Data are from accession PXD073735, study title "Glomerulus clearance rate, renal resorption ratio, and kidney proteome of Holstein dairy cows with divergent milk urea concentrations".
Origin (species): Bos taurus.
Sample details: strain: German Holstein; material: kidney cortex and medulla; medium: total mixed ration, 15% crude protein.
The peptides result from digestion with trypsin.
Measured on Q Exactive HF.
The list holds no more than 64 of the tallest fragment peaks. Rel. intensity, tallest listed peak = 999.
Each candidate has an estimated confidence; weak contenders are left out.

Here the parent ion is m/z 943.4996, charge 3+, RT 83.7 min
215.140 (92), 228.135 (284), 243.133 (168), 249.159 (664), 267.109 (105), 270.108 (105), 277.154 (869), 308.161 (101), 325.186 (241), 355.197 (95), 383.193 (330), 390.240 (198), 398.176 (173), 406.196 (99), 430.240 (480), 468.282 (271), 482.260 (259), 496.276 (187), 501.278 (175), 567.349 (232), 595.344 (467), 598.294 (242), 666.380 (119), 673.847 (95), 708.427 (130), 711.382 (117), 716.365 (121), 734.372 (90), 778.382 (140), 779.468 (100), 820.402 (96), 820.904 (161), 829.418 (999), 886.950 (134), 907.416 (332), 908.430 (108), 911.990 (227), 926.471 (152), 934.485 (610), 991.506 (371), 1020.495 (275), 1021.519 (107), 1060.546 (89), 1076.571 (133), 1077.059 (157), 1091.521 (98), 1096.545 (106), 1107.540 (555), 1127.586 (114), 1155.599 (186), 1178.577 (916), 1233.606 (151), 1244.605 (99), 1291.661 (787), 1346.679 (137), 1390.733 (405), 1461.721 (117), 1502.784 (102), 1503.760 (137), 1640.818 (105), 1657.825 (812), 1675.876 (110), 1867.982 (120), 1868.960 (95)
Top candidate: LYLEGTGINPIPVDLHEQQLSLNQH [90%]
Calculated mass: 2827.4505 Da | Precursor mass error: +9.4 ppm | Intensity explained: 49% | Backbone bonds with an ion: 15 of 24 | Source protein: NAD kinase 2, mitochondrial (NADK2, A0A3Q1LR42) | Organism: Bos taurus | Cleavage: one end was not made by the enzyme | Order not fixed by the main ion series: L1-Y2, G5-T6, P10-I11, P12-V13, E17-Q19, S21-L22, N23-H25
Matched peaks:
398.18,y_3+
598.29,y_5+
711.38,y_6+
1096.55,y_9+
1233.61,y_10+
1346.68,y_11+
673.85,y_11++
1461.72,y_12+
1657.83,y_14+
829.42,y_14++
1867.98,y_16+
934.49,y_16++
991.51,y_17++
1076.57,y_19++
1155.60,y_21++
277.15,b_2+
390.24,b_3+
734.37,b_7+
267.11,y_2-NH3+
1640.82,y_14-NH3+
820.40,y_14-H2O++
820.90,y_14-NH3++
501.28,b_4-H2O+
716.37,b_7-H2O+
249.16,a_2+
215.14,int(LE-CO)
228.14,int(IN)
243.13,int(LE)
325.19,int(INP)
406.20,int(YLE)